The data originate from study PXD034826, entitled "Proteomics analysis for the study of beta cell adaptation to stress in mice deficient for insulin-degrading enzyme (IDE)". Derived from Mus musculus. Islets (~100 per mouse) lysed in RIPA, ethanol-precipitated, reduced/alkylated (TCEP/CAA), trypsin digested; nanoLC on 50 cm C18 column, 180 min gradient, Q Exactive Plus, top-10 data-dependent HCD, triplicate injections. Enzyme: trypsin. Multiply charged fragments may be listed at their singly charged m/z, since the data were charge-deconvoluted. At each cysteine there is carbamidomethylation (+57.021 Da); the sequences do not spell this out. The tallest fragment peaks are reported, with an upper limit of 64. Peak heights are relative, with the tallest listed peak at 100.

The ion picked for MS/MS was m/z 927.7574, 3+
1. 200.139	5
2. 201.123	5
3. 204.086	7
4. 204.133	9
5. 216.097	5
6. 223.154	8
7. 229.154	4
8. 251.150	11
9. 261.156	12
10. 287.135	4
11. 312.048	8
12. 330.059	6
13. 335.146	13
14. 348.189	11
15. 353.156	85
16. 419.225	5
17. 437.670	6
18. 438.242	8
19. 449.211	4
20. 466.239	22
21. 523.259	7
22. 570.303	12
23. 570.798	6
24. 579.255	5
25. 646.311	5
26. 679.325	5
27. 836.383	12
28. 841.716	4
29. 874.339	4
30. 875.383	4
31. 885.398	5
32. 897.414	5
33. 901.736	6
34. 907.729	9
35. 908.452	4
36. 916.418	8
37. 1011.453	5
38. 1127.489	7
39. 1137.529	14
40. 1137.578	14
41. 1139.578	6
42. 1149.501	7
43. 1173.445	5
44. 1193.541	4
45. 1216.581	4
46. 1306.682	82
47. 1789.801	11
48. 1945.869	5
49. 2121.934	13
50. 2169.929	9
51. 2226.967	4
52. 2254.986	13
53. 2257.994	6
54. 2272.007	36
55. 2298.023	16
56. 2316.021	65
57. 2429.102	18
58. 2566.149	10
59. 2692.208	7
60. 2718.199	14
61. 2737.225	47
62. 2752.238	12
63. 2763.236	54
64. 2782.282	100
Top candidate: TNHIGHTGYLNTVTVSPDGSLCASGGK plus a calcium ion in place of two protons (+37.947 Da), site not determined
ID confidence: low, 40%
Other contenders: another sequence or form - low, 60%
Fragment ions: y2 (204.133), b2 (216.097), y3 (261.156), b3-H2O (335.146), y4 (348.189), b3 (353.156), y5 (419.225), a4 (438.242), b4-NH3 (449.211), b4 (466.239), b5 (523.259), y6 (579.255), b12-H2O^2+ (646.311), y9 (836.383), y23-H2O^2+ (1149.501), y12 (1173.445), b18 (1945.869), y21 (2121.934), y23-H2O (2298.023), y23 (2316.021), y24 (2429.102), y25 (2566.149)